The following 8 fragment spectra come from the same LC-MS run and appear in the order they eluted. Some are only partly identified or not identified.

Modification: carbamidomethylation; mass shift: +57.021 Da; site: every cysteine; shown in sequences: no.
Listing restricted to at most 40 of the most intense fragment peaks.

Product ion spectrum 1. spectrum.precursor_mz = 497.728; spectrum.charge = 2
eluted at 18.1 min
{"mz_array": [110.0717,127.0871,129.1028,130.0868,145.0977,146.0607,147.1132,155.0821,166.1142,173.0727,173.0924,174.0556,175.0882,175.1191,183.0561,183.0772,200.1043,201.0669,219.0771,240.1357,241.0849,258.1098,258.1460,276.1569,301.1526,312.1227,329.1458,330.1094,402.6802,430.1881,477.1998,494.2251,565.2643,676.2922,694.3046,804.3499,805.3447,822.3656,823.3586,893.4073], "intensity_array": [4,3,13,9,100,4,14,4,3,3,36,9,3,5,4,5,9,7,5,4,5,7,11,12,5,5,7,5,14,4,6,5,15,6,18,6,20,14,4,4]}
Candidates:
  TAQEAW[+31.9898]EK | 90%
Ions assigned: y1-H2O = 129.1028; y1-NH3 = 130.0868; a2 = 145.0977; y1 = 147.1132; b2-H2O = 155.0821; b2 = 173.0924; internal AQ = 200.1043; internal QE = 258.1098; y2-H2O = 258.1460; y2 = 276.1569; b3 = 301.1526; internal AQE = 329.1458; y6-H2O++ = 402.6802; b4 = 430.1881; y3-NH3 = 477.1998; y3 = 494.2251; y4 = 565.2643; y5-H2O = 676.2922; y5 = 694.3046; y6-H2O = 804.3499; y6-NH3 = 805.3447; y6 = 822.3656; y7 = 893.4073

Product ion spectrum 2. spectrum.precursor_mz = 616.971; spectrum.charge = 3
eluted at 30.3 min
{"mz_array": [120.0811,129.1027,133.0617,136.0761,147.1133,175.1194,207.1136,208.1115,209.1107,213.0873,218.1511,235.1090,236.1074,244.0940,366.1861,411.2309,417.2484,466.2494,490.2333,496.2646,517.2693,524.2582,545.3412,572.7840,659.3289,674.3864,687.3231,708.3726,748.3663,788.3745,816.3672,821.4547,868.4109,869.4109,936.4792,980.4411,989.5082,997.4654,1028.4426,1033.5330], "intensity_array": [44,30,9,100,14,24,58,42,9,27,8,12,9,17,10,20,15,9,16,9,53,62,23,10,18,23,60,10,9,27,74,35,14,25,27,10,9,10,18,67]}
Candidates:
  NRD[-18.0106]GVYEPDFEKLER | 85%
Ions assigned: imm F = 120.0811; imm Y = 136.0761; y1 = 175.1194; internal PD = 213.0873; y6++ = 411.2309; y3 = 417.2484; a5 = 496.2646; y8++ = 517.2693; b5 = 524.2582; y4 = 545.3412; y9-H2O++ = 572.7840; a6 = 659.3289; y5 = 674.3864; b6 = 687.3231; a7 = 788.3745; b7 = 816.3672; y6 = 821.4547; y7 = 936.4792; b9 = 1028.4426; y8 = 1033.5330

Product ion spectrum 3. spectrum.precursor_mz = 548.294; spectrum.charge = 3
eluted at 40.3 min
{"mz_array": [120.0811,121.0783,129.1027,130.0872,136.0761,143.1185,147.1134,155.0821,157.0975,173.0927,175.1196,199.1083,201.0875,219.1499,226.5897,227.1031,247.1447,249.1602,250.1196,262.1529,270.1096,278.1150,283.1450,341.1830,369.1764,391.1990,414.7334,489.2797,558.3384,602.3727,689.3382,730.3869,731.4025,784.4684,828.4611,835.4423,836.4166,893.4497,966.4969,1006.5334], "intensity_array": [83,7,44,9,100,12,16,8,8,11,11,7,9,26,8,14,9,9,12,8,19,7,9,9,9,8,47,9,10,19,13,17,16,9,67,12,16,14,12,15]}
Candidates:
  VFNYILYGN[+0.9840]GKPTR | 85%
Ions assigned: imm F = 120.0811; imm Y = 136.0761; y1 = 175.1196; a2 = 219.1499; b2 = 247.1447; internal NYI = 391.1990; y5 = 558.3384; y7 = 730.3869; y8 = 893.4497; y9 = 1006.5334

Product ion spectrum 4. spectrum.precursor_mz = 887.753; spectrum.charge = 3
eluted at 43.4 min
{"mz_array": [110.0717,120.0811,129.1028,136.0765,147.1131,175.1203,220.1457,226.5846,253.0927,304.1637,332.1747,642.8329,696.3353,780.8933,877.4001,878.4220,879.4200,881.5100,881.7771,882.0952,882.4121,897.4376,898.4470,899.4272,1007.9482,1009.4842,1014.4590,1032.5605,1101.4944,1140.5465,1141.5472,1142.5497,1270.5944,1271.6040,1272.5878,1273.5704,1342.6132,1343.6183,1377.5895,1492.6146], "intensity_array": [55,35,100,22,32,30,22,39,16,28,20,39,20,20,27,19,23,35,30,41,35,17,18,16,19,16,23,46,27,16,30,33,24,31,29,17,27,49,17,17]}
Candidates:
  RIW[+15.9949]FGIATAHDFESHDDITEER | 35%
Ions assigned: imm H = 110.0717; imm F = 120.0811; y1 = 175.1203; y2 = 304.1637; b11++ = 642.8329; b13++ = 780.8933; y7 = 877.4001; precursor-NH3+++ = 882.0952; b17++ = 1007.9482; y8 = 1014.4590; b9 = 1032.5605; y9 = 1101.4944; y11 = 1377.5895; y12 = 1492.6146

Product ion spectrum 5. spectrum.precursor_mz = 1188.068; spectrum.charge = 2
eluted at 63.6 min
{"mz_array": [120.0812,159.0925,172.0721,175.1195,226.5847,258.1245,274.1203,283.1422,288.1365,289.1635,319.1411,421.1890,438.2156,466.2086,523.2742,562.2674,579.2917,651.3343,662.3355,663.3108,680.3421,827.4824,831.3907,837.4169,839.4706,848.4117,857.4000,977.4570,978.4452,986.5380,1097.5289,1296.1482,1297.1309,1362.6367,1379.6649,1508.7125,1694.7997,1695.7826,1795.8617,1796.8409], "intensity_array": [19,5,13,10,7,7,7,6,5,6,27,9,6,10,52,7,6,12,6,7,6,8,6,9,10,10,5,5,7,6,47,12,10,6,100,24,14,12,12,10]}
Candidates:
  GNFFLTWEPGQPYWQPHNR as its M+1 isotope | 99%
Ions assigned: imm F = 120.0812; imm W = 159.0925; b2 = 172.0721; y1 = 175.1195; internal PGQ = 283.1422; internal TW = 288.1365; y2 = 289.1635; b3 = 319.1411; a4 = 438.2156; b4 = 466.2086; y4 = 523.2742; b5-NH3 = 562.2674; b5 = 579.2917; y5 = 651.3343; b6-H2O = 662.3355; b6-NH3 = 663.3108; b6 = 680.3421; y6 = 837.4169; b7-H2O = 848.4117; b8-H2O = 977.4570; b8-NH3 = 978.4452; y8 = 1097.5289; y11-NH3 = 1362.6367; y11 = 1379.6649; y12 = 1508.7125; y13 = 1694.7997

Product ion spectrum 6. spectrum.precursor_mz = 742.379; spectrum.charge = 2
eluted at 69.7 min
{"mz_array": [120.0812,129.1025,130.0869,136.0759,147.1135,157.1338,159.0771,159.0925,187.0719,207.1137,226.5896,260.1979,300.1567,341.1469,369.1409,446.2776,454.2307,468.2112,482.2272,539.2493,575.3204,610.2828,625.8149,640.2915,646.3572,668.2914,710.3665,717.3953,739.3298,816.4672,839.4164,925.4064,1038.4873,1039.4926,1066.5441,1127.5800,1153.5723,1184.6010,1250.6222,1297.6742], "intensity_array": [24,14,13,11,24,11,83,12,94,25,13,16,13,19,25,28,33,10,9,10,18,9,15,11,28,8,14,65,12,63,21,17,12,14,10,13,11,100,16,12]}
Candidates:
  DALGN[-17.0265]DVVAAEWLK | 70%
Ions assigned: y1-H2O = 129.1025; y1-NH3 = 130.0869; y1 = 147.1135; a2 = 159.0771; imm W = 159.0925; b2 = 187.0719; y2 = 260.1979; b3 = 300.1567; internal GN[-17.0265]DV = 369.1409; y3 = 446.2776; y4 = 575.3204; y5 = 646.3572; b7 = 668.2914; y6 = 717.3953; y7 = 816.4672; b11 = 1038.4873; b11 isotope = 1039.4926; y10 = 1127.5800; y11 = 1184.6010; y12 = 1297.6742

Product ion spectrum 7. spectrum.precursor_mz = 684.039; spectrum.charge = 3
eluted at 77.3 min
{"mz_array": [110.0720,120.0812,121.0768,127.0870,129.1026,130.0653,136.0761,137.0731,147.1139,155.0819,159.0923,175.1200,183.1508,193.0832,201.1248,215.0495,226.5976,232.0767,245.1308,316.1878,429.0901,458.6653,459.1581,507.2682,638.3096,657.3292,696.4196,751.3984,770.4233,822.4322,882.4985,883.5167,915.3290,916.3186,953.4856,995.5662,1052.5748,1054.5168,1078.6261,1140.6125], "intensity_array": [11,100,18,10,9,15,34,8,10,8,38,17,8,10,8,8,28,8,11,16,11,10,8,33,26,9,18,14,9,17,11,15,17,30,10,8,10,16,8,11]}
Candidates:
  IRLANQWLTMALMGGFAR as its M+1 isotope | 99%
Ions assigned: imm F = 120.0812; b2-NH3++ = 127.0870; imm W = 159.0923; y1 = 175.1200; internal LM = 245.1308; y5 = 507.2682; y6 = 638.3096; b6 = 696.4196; y7 = 751.3984; y8 = 822.4322; b7 = 882.4985; y9 = 953.4856; y10 = 1054.5168; b9-H2O = 1078.6261

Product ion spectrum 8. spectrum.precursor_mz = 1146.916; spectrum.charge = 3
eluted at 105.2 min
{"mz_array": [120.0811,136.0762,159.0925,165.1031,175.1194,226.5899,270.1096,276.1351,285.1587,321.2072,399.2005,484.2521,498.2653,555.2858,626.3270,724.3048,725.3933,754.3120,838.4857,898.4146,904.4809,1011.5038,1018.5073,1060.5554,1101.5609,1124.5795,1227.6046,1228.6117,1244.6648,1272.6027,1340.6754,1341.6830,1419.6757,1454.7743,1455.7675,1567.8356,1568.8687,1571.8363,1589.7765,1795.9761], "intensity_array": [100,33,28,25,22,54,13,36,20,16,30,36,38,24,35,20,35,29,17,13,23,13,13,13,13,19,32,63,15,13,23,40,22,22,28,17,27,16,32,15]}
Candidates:
  FQSSAVAALQEAAEAYLVGLFEDTN[+0.9840]LCAIHAK | 30%
Ions assigned: imm F = 120.0811; imm Y = 136.0762; b2 = 276.1351; y9-NH3 = 1011.5038; y18++ = 1018.5073; y11 = 1272.6027; y12 = 1419.6757; y14 = 1589.7765

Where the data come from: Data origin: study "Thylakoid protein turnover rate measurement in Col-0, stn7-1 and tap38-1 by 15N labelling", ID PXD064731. Source organism: Arabidopsis thaliana. The study asks how state transitions affect thylakoid protein turnover in Arabidopsis. In vivo 15N labelling was used to measure turnover rates in wild type Col-0 and in stn7-1 and tap38-1 knockout mutants, which are locked in State I and State II respectively. Only two wild-type runs, at labelling time points T0 and T1, are present here. Thylakoid proteins reduced (TCEP), alkylated (iodoacetamide), trypsin in-solution digest, C18 desalting; nano-LC (Ultimate 3000, PepMap C18) on Orbitrap Exploris 240 with a long acetonitrile gradient; 15N metabolic labelling for turnover. Sample details: strain: Col-0; genotype: wild type; treatment: 15N metabolic labelling. Enzymatic digestion was performed using trypsin. These are HCD spectra acquired on Orbitrap Exploris 240.